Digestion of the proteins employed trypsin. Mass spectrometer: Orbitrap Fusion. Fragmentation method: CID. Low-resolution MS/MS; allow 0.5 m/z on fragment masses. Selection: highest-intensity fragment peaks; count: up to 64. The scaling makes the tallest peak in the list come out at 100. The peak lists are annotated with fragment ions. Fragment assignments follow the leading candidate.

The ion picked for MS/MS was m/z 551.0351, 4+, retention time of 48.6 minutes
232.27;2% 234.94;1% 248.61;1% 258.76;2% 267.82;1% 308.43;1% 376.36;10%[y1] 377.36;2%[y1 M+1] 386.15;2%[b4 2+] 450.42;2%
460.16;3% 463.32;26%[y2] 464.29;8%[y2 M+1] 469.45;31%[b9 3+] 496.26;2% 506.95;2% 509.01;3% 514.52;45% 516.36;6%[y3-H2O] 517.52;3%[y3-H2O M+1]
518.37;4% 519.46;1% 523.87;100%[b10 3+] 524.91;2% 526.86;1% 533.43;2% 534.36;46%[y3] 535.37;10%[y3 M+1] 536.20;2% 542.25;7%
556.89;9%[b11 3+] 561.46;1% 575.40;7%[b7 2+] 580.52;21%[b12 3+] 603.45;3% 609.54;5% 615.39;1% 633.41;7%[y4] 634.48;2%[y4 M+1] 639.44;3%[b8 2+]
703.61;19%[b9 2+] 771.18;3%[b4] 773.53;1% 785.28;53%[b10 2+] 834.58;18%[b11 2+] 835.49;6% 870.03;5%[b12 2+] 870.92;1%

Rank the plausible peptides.
[TMT6plex]-EHC[Carbamidomethyl]DQIHQQYVASK[TMT6plex], probability 0.99

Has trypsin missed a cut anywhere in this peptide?
No.

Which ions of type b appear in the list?
b4, b7, b8, b9, b10, b11 and b12.

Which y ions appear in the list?
y1, y2, y3 and y4.

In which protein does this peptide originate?
COMM domain-containing protein (PAPYR_2134, A0ABQ8URS3), residues 101 to 114.